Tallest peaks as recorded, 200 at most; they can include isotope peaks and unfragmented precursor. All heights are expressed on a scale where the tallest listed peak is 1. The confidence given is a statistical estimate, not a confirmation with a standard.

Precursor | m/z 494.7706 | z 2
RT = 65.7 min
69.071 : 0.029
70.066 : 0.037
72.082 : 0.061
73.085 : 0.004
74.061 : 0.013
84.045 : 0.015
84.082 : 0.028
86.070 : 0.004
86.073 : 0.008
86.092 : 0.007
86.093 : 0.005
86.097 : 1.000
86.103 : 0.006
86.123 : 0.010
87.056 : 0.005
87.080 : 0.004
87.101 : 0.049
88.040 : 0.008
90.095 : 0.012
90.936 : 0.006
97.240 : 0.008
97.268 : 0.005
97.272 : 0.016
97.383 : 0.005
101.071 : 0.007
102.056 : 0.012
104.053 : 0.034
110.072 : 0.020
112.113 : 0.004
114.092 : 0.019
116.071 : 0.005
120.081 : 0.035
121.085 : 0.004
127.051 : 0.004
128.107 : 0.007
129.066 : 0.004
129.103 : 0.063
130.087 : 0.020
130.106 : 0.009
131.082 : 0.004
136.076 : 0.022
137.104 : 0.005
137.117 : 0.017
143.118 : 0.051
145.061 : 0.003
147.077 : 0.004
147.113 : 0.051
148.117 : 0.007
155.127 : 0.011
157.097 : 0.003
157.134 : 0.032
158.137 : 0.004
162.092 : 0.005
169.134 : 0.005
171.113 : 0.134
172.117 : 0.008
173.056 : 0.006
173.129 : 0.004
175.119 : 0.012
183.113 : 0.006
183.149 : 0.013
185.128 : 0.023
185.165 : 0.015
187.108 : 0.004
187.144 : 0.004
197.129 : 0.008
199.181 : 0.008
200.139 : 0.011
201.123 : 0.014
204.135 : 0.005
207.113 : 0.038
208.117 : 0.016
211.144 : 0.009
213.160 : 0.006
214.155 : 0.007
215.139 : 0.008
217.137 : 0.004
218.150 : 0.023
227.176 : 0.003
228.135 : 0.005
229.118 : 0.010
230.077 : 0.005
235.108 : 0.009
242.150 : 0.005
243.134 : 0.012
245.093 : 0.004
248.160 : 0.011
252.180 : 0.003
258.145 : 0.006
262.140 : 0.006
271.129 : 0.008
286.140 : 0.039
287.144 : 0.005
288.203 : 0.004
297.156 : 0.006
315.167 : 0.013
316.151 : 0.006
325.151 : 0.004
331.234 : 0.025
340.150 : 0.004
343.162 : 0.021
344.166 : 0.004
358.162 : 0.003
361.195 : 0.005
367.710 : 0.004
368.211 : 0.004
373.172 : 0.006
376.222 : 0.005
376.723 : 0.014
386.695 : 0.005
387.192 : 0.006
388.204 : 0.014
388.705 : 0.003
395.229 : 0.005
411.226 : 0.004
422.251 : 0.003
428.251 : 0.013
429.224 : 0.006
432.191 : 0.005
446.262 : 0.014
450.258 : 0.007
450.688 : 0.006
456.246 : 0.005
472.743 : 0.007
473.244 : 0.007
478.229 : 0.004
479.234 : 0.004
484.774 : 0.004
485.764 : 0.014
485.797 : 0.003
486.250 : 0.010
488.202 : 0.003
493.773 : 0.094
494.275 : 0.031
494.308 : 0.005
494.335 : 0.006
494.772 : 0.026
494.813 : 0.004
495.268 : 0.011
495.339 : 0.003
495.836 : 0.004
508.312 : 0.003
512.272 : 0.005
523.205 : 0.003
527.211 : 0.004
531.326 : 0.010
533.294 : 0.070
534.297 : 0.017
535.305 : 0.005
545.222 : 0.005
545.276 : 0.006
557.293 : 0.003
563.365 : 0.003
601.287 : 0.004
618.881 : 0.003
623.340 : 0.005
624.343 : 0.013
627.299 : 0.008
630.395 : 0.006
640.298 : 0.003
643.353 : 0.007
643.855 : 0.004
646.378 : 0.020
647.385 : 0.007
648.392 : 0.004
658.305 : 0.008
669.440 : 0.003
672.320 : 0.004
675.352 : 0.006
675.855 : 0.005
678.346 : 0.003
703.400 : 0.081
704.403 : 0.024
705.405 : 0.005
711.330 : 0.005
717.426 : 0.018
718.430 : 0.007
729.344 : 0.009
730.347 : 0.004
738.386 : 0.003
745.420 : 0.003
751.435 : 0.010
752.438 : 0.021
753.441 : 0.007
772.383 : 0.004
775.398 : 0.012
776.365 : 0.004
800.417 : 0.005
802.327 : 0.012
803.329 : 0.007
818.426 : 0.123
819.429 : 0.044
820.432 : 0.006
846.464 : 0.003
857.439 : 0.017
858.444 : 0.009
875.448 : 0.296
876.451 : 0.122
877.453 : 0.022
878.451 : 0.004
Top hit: IGDGLSDLAK (confidence 99%)
Monoisotopic mass: 987.5237 Da | Error: +3.0 ppm | Matched intensity: 66% | Residues whose order the peaks leave open: none
Fragment matches:
- Imm-K-NH3, 84.082
- Imm-L/I, 86.097
- Imm-D, 88.040
- y1-H2O+, 129.103
- y1-NH3+, 130.087
- y1-H2O+ isotope, 130.106
- a2+, 143.118
- GD-CO internal, 145.061
- y1+, 147.113
- y1+ isotope, 148.117
- LA-CO internal, 157.134
- LA-CO internal isotope, 158.137
- b2+, 171.113
- b2+ isotope, 172.117
- GD internal, 173.056
- LA internal, 185.128
- y2-H2O+, 200.139
- y2-NH3+, 201.123
- y2+, 218.150
- DL internal, 229.118
- GDG internal, 230.077
- a3+, 258.145
- b3+, 286.140
- b3+ isotope, 287.144
- a4+, 315.167
- LSD internal, 316.151
- b4-H2O+, 325.151
- y3+, 331.234
- b4+, 343.162
- b4+ isotope, 344.166
- DGLS internal, 373.172
- y4-H2O+, 428.251
- y9-H2O++, 429.224
- y4+, 446.262
- b5+, 456.246
- precursor-H2O++, 485.764
- precursor++, 494.772
- y5+, 533.294
- y5+ isotope, 534.297
- y5+ 2nd isotope, 535.305
- b7-H2O+, 640.298
- y6+, 646.378
- y6+ isotope, 647.385
- y6+ 2nd isotope, 648.392
- b7+, 658.305
- y7+, 703.400
- y7+ isotope, 704.403
- y7+ 2nd isotope, 705.405
- y8-H2O+, 800.417
- y8+, 818.426
- y8+ isotope, 819.429
- y8+ 2nd isotope, 820.432
- y9-H2O+, 857.439
- y9-H2O+ isotope, 858.444
- y9+, 875.448
- y9+ isotope, 876.451
- y9+ 2nd isotope, 877.453
- y9+ 3rd isotope, 878.451
Likely interfering peptide: SFKDIFTK/2 at m/z 493.27, with b2+ 235.108, y2+ 248.160, y3+ 395.229, b4+ 478.229, y4+ 508.312, y5+ 623.340, b6+ 738.386, y6+ 751.435

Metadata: The biological source of the sample is Drosophila melanogaster. Conditions of this sample: strain: S2R+; material: cells; silac mix: Hakai knockdown (heavy) vs lacZ control knockdown (light), forward. Proteolysis was carried out with trypsin. Acquisition details: instrument Q Exactive Plus, fragmentation HCD.